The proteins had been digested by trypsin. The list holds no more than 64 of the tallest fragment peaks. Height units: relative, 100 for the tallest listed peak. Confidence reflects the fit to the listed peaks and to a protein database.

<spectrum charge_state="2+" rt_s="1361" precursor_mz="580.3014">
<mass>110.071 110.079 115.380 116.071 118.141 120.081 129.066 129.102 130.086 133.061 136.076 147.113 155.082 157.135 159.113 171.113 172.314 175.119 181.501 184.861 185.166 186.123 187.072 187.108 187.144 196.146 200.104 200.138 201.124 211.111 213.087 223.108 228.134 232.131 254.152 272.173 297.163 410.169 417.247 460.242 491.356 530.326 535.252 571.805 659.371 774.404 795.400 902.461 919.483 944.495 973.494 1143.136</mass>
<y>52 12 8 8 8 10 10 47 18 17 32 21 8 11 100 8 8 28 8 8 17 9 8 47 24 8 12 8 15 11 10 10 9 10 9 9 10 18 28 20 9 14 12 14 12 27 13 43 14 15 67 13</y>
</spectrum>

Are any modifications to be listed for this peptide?
No, none.

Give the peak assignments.
129.066 = int. AG | 129.102 = y1-H2O | 130.086 = y1-NH3 | 147.113 = y1 | 159.113 = a2 | 171.113 = int. VA | 187.072 = int. AD | 187.108 = b2 | 200.104 = int. AQ | 200.138 = y2-H2O | 201.124 = y2-NH3 | 228.134 = int. VAG | 417.247 = y4 | 530.326 = y5 | 659.371 = y6 | 774.404 = y7 | 902.461 = y9 | 973.494 = y10

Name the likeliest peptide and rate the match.
* SVAGADELAQAK (prob. 0.99)

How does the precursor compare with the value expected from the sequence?
From the calculated m/z, 580.3013, an error of +0.2 ppm follows.

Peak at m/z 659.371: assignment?
Identity of m/z 659.371: y6 - the last 6 residues (ELAQAK), charge 1+.